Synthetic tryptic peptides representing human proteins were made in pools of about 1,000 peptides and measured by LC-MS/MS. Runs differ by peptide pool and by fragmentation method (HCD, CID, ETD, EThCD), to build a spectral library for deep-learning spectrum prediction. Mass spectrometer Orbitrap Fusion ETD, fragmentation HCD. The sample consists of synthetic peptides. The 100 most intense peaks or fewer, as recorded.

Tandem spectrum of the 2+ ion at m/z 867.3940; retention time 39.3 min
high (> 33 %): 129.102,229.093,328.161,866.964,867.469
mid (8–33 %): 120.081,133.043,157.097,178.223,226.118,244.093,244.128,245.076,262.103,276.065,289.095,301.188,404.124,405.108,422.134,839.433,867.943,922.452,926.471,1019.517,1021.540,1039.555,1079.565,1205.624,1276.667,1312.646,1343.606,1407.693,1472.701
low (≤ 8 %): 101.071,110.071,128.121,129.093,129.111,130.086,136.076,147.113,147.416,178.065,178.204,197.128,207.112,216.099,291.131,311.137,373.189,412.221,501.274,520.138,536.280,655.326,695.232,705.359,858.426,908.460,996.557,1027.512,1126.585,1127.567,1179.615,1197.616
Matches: {"GVSFPTHLSISADC[Carbamidomethyl]QD": "almost certain, 99%"}
PTMs: carbamidomethylation on C14
Precursor error: +0.5 ppm
Measured neutral mass: 1732.773 Da
Specificity: one end was not made by the enzyme
Residues the ladder does not order: G1-V2, P5-L8, Q15-D16
Fragment assignments:
101.071	Imm-Q
110.071	Imm-H
120.081	Imm-F
129.102	a2
133.043	Imm-C(cam)
157.097	b2
226.118	b3-18
244.093	y2-18
244.128	b3
245.076	y2-17
262.103	y2
276.065	int. DC[Carbamidomethyl]
289.095	int. C[Carbamidomethyl]Q
373.189	b4-18
404.124	y3-18
405.108	y3-17
422.134	y3
520.138	y4-17
536.280	int. PTHLS
695.232	y6
839.433	b8
908.460	b9-18
926.471	b9
1021.540	b10-18
1039.555	b10
1126.585	b11
1179.615	b12-18
1197.616	b12
1312.646	b13
1343.606	y12
1472.701	b14